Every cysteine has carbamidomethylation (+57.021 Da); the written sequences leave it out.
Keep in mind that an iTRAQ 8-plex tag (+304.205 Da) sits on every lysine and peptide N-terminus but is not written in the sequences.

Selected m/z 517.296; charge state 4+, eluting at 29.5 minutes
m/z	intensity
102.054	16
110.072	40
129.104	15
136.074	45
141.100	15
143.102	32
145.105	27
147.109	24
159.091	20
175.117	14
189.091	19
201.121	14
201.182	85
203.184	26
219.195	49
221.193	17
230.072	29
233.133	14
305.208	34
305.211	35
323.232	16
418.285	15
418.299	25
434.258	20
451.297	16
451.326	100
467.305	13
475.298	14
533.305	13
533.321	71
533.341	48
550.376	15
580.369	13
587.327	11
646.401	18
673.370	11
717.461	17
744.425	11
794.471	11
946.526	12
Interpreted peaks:
451.326	y1 +K
550.376	y2 +V
794.471	y4 +DE
418.299	b1 +I
533.321	b2 +D
646.401	b3 +I
717.461	b4 +A
946.526	b6 +ND
102.054	E immonium
Putative peptide: IDIANDNLVDEVK
Match probability: 0.99
Share of listed intensity explained: 27%
Precursor neutral mass: 2065.155 Da
Residues whose order the peaks leave open: N5-D6, N7-V9, D10-E11

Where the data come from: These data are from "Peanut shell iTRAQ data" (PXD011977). The sample originates from Arachis hypogaea. Conditions of this sample: run type: fraction series; material: shell; extract: high-pH reversed-phase peptide fraction; itraq channels: mixed treatment conditions. The proteins had been digested by trypsin. Note that the instrument was TripleTOF 5600.